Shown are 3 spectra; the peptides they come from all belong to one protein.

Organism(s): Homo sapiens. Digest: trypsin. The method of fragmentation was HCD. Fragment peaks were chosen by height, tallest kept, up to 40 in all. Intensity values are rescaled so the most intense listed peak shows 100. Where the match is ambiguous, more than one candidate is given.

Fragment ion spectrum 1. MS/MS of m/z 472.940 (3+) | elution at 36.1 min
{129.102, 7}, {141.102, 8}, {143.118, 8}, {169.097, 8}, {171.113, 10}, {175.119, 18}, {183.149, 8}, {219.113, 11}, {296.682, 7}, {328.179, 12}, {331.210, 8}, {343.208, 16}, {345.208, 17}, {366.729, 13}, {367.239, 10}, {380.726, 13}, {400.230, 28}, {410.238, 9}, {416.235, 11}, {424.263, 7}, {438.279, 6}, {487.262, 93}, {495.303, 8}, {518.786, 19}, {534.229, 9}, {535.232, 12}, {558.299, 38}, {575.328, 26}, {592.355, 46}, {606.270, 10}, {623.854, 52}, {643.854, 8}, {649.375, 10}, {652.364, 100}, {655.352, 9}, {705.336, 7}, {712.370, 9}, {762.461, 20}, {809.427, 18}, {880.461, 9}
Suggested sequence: LGPLRAPGPASGPAR (99%)
Fragment ions: y1+ +R (175.119), y3+ +PA (343.208), y4+ +G (400.230), y5+ +S (487.262), y6+ +A (558.299), y7+ +P (655.352), y7++ (328.179), y8+ +G (712.370), y9+ +P (809.427), y10+ +A (880.461), y11++ +R (518.786), y12++ +L (575.328), y13++ +P (623.854), y13+++ (416.235), y14++ +G (652.364), b2+ +LG (171.113), b8+ (762.461), y14-NH3++ (643.854), a2+ (143.118), int. AP-CO (141.102), int. AP (169.097), int. GPLR (424.263), int. PLRA (438.279), int. PLRAPG (592.355)

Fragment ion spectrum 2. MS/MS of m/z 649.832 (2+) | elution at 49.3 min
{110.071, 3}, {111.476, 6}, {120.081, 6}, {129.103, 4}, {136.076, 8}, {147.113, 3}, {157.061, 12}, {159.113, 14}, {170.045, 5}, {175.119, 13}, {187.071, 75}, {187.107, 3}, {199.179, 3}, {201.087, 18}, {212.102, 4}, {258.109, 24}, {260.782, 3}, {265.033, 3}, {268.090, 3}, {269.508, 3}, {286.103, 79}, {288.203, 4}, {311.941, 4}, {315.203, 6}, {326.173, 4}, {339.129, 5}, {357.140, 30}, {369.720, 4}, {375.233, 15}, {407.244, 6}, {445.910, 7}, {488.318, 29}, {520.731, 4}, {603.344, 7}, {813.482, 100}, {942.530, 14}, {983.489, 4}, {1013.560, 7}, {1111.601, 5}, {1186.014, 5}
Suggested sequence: [Acetyl]-GGEAEPLDLSLR (99%)
Fragment ions: y1+ +R (175.119), y2+ +L (288.203), y3+ +S (375.233), y4+ +L (488.318), y5+ +D (603.344), y7+ +PL (813.482), y7++ (407.244), y8+ +E (942.530), y9+ +A (1013.560), b2+ +[Acetyl]-GG (157.061), b3+ +E (286.103), b4+ +A (357.140), b3-H2O+ (268.090), b4-H2O+ (339.129), a3+ (258.109), int. GE (187.071), int. EA (201.087), int. PLD (326.173)

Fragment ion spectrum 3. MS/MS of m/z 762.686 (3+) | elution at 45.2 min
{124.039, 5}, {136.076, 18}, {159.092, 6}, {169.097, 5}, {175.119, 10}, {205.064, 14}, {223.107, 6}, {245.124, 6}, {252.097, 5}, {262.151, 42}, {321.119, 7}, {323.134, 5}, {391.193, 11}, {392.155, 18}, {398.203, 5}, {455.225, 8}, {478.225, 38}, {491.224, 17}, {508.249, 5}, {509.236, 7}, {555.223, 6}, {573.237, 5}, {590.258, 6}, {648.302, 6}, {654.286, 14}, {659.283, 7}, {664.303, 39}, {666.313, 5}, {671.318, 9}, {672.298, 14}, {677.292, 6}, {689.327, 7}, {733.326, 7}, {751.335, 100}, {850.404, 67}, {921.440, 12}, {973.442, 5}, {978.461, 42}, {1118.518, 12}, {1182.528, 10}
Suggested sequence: YSNGPAVSAGSLGM[Oxidation]GAVSWSESR (99%)
Fragment ions: y1+ +R (175.119), y2+ +S (262.151), y3+ +E (391.193), y4+ +S (478.225), y5+ +W (664.303), y6+ +S (751.335), y7+ +V (850.404), y8+ +A (921.440), y9+ +G (978.461), y11+ +GM[Oxidation] (1182.528), y12++ +L (648.302), b6+ (590.258), b7+ +V (689.327), y2-NH3+ (245.124), y6-H2O+ (733.326), y11-CH4SO+ (1118.518), b7-H2O+ (671.318), b7-NH3+ (672.298), b11-H2O+ (973.442), a2+ (223.107), int. PA (169.097), int. GM[Oxidation] (205.064), Y immonium (136.076), W immonium (159.092)

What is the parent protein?
Zinc finger protein 219 (ZNF219, Q9P2Y4).

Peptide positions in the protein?
YSNGPAVSAGSLGMGAVSWSESR (29-51), LGPLRAPGPASGPAR (328-342), GGEAEPLDLSLR (621-632).

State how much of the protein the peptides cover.
The sequence coverage is 50 of 722 residues, equal to 7%.